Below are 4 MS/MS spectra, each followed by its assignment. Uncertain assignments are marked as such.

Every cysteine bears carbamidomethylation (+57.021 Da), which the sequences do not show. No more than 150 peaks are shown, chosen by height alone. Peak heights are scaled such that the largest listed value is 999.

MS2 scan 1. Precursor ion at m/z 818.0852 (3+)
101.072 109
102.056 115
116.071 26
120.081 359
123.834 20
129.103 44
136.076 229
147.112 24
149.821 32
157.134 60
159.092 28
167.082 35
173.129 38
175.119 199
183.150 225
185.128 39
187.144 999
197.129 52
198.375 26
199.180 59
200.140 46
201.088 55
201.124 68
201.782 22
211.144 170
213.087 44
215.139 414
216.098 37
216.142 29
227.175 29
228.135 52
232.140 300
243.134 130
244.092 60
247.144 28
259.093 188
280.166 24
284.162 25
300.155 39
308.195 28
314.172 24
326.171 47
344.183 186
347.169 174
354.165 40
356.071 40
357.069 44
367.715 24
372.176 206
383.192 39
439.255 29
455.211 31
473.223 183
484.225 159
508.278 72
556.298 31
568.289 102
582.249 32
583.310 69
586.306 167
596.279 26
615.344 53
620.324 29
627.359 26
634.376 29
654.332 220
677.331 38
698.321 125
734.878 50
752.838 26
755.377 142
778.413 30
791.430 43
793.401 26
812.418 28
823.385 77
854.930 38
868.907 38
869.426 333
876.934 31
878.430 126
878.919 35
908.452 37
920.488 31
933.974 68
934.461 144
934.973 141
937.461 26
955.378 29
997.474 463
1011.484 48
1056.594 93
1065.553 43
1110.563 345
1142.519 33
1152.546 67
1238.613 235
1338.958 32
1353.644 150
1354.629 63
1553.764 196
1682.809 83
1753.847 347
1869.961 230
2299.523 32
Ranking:
#1 TLEELLAESIN[+0.9840]GALQNTGLHDGR	99%
Modifications: deamidation on N11
Chemical formula: C103H170N30O39
Bond coverage: 18 of 22
Protein match: propanoyl-CoA C-acyltransferase (Tb08.26A17.500, Q57XD5)
Protein's organism: Trypanosoma brucei
Fragment annotation: y_1 175.12, y_2 232.14, y_3 347.17, y_4 484.23, y_6 654.33, y_7 755.38, y_8 869.43, y_9 997.47, y_10 1110.56, y_12 1238.61, y_13 1353.64, y_13^2+ 677.33, y_15 1553.76, y_16 1682.81, y_17 1753.85, y_18^2+ 933.97, b_2 215.14, b_3 344.18, b_4 473.22, b_5 586.31, y_17-NH3^2+ 868.91, b_2-H2O 197.13, b_3-H2O 326.17, b_4-H2O 455.21, b_5-H2O 568.29, a_2 187.14, precursor-NH3^3+ 812.42, LA-CO internal 157.13, SI-CO internal 173.13, LA internal 185.13, LL-CO internal 199.18, AE internal 201.09, SI internal 201.12, NT internal 216.10, LL internal 227.18, LE internal 243.13, N[+0.9840]GA internal 244.09, EE internal 259.09, LAE internal 314.17, LEE-H2O internal 354.17, LEE internal 372.18, Imm-Q 101.07, Imm-E 102.06, b_2 13C 216.14

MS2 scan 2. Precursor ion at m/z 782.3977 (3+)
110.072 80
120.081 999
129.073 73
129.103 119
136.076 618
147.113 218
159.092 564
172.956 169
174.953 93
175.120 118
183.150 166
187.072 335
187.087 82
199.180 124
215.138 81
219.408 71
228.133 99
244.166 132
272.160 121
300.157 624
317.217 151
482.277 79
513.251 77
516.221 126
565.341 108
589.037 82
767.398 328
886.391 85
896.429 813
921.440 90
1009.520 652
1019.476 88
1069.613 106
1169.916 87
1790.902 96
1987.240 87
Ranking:
#1 DALLSYSNGIDALLESDTFGLK as its M+3 isotope	80%
#2 DALLSYSN[+0.9840]GIDALLESDTFGLK as its M+2 isotope	10%
Deamidation and a 13C precursor both add about 1 Da.
Protein match: Uncharacterized protein (10C8.240, Q587H1)
Protein's organism: Trypanosoma brucei
Fragment annotation for the leading candidate: y_1 147.11, y_3 317.22, y_5 565.34, y_7 767.40, y_8 896.43, y_9 1009.52, b_2 187.07, b_3 300.16, b_9 921.44, y_1-H2O 129.10, a_3 272.16, Imm-F 120.08, Imm-Y 136.08

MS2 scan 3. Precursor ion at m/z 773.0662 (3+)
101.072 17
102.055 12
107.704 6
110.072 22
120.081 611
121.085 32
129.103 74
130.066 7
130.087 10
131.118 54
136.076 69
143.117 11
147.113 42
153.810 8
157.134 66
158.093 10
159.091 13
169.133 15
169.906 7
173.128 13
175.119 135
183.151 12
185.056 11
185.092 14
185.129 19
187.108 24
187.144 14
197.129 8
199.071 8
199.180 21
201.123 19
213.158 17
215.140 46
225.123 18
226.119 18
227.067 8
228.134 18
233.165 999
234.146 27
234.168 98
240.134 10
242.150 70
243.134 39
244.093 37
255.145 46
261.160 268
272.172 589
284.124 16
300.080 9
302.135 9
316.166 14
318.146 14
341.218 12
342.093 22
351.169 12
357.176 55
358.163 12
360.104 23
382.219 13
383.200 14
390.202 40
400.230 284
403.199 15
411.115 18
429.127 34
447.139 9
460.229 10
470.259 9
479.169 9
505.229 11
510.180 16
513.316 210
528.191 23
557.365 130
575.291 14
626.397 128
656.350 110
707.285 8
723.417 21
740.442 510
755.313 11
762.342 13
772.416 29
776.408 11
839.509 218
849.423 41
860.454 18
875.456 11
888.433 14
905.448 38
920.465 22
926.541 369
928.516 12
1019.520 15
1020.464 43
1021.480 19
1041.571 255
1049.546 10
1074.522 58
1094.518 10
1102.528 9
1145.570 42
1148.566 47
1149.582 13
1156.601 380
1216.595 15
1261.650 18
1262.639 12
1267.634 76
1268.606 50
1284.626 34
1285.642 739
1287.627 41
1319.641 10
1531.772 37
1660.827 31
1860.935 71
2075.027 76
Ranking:
#1 LQDVSLEGNVIKDEGICSLAR as its M+1 isotope	90%
Modifications: only the fixed ones
Chemical formula: C97H166N28O35S
Bond coverage: 11 of 20
Protein match: Leucine-rich repeat protein (LRRP) (TB927.1.4180, Q4GYG0)
Protein's organism: Trypanosoma brucei
Fragment annotation: y_1 175.12, y_7 776.41, y_8 905.45, y_9 1020.46, y_10 1148.57, y_11 1261.65, y_14 1531.77, y_15 1660.83, y_17 1860.94, y_19 2075.03, b_2 242.15, b_3 357.18, b_6 656.35, y_1-NH3 158.09, y_8-NH3 888.43, b_2-NH3 225.12, Imm-Q 101.07, Imm-E 102.06

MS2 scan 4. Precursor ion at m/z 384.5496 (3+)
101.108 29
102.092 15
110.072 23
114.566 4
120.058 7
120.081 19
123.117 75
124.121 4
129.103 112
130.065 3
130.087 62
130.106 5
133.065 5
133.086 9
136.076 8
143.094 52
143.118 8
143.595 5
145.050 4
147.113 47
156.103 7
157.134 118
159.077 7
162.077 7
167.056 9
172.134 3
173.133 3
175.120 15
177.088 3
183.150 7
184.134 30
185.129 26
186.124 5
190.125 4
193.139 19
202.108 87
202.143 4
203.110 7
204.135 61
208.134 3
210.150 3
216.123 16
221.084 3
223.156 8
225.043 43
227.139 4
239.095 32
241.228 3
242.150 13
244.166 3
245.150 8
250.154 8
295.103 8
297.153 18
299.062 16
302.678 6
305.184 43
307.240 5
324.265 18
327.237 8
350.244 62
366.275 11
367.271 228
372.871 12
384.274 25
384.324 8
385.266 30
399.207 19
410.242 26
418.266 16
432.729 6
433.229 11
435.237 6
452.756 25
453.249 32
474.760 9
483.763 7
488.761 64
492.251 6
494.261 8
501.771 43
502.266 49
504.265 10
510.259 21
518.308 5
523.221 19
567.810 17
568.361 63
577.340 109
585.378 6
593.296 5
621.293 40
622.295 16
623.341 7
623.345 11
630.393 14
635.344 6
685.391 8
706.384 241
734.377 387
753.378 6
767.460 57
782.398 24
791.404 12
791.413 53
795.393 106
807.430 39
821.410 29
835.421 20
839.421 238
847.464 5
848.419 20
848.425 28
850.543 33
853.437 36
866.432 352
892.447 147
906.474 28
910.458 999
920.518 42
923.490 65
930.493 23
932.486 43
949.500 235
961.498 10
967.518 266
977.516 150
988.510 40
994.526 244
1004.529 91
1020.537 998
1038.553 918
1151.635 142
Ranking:
#1 LAGILVELTGK with a calcium ion in place of two protons (+37.947 Da); the site is not settled	90%
Protein match: Bifunctional ligase/repressor BirA (birA, P06709)
Protein's organism: Escherichia coli
Fragment annotation: y_1 147.11, y_2 204.14, y_3 305.18, y_4 418.27, y_7^2+ 399.21, y_9 967.52, y_10 1038.55, b_2 185.13, b_3 242.15, b_7 734.38, b_8 847.46, y_1-H2O 129.10, y_1-NH3 130.09, y_2-H2O 186.12, y_9-H2O 949.50, y_10-H2O 1020.54, b_9-H2O 930.49, a_2 157.13, a_7 706.38, precursor 1151.64, TG internal 159.08, Imm-K 101.11, y_1-H2O 13C 130.11

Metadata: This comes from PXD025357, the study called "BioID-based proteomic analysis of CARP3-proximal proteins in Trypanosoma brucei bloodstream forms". The biological material was derived from Trypanosoma brucei. Digestion protease: trypsin. The instrument used was Q Exactive. Multiply charged fragments may be listed at their singly charged m/z, since the data were charge-deconvoluted.